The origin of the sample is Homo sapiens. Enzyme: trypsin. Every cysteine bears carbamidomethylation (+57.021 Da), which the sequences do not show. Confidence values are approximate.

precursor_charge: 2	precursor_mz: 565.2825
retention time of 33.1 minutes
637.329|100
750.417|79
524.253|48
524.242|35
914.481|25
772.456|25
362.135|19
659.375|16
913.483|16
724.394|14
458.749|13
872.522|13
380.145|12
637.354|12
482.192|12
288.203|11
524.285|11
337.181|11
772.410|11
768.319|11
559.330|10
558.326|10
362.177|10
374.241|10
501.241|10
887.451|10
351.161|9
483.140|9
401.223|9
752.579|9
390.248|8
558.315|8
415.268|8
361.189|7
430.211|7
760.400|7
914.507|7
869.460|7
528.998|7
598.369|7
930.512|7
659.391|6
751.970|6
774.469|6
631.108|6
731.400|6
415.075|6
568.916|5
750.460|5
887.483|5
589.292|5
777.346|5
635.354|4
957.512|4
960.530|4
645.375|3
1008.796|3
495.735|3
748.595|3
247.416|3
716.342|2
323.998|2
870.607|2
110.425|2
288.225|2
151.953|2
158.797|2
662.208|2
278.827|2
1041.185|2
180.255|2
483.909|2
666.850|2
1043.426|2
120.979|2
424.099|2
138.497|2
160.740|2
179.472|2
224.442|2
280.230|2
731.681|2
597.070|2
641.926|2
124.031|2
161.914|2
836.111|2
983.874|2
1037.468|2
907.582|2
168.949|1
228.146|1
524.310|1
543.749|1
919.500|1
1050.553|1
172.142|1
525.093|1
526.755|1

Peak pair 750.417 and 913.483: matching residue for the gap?
The residue matching the gap of 163.066 is tyrosine (Y), residue mass 163.063.

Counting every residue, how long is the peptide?
Number of residues: 9.

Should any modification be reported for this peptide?
No.

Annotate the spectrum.
m/z 637.329: y5
m/z 750.417: y6
m/z 524.242: y4
m/z 362.135: b3-H2O
m/z 913.483: y7
m/z 380.145: b3
m/z 361.189: y3

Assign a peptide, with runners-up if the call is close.
DTYLLYEGR (99%)

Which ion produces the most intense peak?
mz=637.329; ion=y5; description=the last 5 residues (LYEGR), charge 1+

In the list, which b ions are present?
b3.

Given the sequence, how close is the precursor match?
Error in ppm: +4.7 (calculated m/z 565.2798).

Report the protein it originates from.
Translational activator of cytochrome c oxidase 1 (TACO1, Q9BSH4), residues 133 to 141.